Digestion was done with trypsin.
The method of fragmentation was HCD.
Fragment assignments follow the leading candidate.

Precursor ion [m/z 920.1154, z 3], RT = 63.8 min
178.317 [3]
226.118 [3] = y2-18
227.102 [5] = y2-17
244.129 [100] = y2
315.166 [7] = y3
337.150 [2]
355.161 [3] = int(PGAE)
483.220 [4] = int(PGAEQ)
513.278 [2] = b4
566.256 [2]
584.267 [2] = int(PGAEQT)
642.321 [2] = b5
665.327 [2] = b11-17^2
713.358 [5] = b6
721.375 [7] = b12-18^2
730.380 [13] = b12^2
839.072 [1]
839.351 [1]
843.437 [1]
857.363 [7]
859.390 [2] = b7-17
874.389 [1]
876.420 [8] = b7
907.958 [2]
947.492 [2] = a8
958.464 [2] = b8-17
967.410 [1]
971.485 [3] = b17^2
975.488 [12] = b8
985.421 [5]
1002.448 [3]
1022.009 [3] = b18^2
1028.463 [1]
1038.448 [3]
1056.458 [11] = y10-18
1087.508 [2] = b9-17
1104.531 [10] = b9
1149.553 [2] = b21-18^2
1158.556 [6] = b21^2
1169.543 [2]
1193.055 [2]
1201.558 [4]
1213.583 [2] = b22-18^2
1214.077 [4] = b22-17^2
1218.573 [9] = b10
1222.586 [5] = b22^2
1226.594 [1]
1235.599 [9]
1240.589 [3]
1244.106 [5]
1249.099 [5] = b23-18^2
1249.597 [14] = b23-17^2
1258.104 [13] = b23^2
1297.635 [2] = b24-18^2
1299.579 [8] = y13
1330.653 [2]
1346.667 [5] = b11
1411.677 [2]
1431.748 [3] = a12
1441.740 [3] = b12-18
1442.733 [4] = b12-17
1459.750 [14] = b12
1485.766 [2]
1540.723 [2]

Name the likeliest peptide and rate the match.
QIRDEAYVENKLPGAEQTGTDQAPQ (confidence 0.99)

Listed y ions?
y2, y3 and y13.

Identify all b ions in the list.
b4, b5, b6, b7, b8, b9, b10, b11, b12, b17, b18, b21, b22 and b23.